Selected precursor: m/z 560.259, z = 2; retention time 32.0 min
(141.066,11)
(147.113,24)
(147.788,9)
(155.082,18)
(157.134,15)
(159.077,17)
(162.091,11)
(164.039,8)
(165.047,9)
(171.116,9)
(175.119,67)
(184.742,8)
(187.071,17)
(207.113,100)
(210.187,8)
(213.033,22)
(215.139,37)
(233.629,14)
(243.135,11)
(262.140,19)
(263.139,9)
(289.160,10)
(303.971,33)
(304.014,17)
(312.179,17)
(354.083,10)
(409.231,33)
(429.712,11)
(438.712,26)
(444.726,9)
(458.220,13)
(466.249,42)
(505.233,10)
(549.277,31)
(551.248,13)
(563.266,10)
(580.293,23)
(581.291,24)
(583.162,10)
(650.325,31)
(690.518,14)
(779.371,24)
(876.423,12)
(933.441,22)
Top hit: GEGPETSWTR, 99%
PTMs: none
Theoretical neutral mass: 1118.4993 Da
Bond coverage: 6 of 9
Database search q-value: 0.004
Taxon: Danio rerio
Measured neutral mass: 1118.503 Da
Residues whose order the peaks leave open: G1-E2, S7-T9
Fragment ions: a2 (159.077), y1 (175.119), b2 (187.071), y7-H2O²⁺ (429.712), y7²⁺ (438.712), y8-H2O²⁺ (458.220), y4 (549.277), parent-H2O²⁺ (551.248), y5 (650.325), y6 (779.371), y7 (876.423), y8 (933.441)

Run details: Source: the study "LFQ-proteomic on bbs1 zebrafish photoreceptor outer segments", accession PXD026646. Source organism: Danio rerio. Sample conditions: material: photoreceptor outer segments (retina); genotype: wild type sibling; time: adult, 5 months; extract: sucrose gradient enriched outer segments. Digest: trypsin. Fragmentation by HCD; spectra measured on Q Exactive HF.